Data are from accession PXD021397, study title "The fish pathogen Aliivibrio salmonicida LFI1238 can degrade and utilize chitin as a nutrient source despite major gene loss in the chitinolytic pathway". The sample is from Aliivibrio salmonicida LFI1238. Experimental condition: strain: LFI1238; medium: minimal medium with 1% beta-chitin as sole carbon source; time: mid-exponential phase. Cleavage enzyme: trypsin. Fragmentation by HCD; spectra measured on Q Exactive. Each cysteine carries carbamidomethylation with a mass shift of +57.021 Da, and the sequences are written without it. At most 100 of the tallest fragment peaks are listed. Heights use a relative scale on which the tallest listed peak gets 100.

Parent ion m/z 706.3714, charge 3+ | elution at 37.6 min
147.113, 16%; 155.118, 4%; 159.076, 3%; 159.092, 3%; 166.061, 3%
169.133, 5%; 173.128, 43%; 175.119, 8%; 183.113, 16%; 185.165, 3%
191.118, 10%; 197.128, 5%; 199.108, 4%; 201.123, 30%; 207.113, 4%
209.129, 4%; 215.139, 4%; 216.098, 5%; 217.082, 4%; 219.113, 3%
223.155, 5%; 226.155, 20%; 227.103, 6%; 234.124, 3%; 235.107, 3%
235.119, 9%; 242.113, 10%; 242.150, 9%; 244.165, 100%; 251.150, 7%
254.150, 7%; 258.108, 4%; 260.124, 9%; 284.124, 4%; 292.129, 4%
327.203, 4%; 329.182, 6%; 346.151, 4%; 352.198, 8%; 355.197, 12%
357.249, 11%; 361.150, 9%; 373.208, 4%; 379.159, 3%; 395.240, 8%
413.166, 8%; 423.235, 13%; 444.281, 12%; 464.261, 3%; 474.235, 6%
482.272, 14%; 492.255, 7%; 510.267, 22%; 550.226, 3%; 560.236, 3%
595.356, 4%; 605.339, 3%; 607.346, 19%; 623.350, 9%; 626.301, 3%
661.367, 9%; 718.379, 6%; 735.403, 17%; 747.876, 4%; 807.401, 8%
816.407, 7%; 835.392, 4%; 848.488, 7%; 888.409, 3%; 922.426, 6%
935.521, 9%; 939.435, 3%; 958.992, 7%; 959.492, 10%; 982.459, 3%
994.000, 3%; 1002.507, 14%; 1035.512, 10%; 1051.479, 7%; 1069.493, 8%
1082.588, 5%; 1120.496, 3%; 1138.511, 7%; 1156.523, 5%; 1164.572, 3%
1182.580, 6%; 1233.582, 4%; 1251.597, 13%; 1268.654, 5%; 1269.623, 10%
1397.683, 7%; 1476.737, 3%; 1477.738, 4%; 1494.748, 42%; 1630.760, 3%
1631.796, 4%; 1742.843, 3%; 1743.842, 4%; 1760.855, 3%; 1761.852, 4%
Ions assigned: y1 147.113; internal SA 159.076; a2 173.128; b2-H2O 183.113; internal TI-H2O 197.128; internal PE-CO 199.108; b2 201.123; internal FS-CO 207.113; internal TI 215.139; internal IH-CO 223.155; y2-H2O 226.155; internal PE 227.103; internal FS 235.107; internal HP 235.119; internal SAT-H2O 242.113; internal LQ 242.150; y2 244.165; internal IH 251.150; b3-H2O 254.150; internal SAT 260.124; internal PEG 284.124; internal QY 292.129; internal SLQ 329.182; internal TIH 352.198; b4-H2O 355.197; y3 357.249; internal QYS-H2O 361.150; b4 373.208; internal QYS 379.159; internal PEGE 413.166; internal ATIH 423.235; y4 444.281; internal PEGEF 560.236; a6 595.356; b6-H2O 605.339; y5 607.346; b6 623.350; b12-H2O^2+ 626.301; y6-NH3 718.379; y6 735.403; y13^2+ 747.876; y14-H2O^2+ 807.401; y14^2+ 816.407; y7 848.488; y8 935.521; y17^2+ 958.992; y17^2+ 13C 959.492; y18-NH3^2+ 994.000; y18^2+ 1002.507; b10 1035.512; y9 1082.588; b11-H2O 1164.572; b11 1182.580; b12-H2O 1251.597; y11 1268.654; y12 1397.683; y13-H2O 1476.737; y13-H2O 13C 1477.738; y13 1494.748; y14 1631.796; b16-H2O 1742.843; b16-H2O 13C 1743.842; b16 1760.855; b16 13C 1761.852
Putative peptide: ISATIHPEGEFSLQYSLPK (99%)
Mods: none | Calculated monoisotopic mass: 2116.0841 Da | Mass error: +3.9 ppm | Intensity explained: 76% | Backbone bonds with an ion: 16 of 18 | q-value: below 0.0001 | Protein: Lipoprotein (VSAL_I2040, B6EHR3) | Protein positions: 159-177 | Neutral mass: 2116.092 Da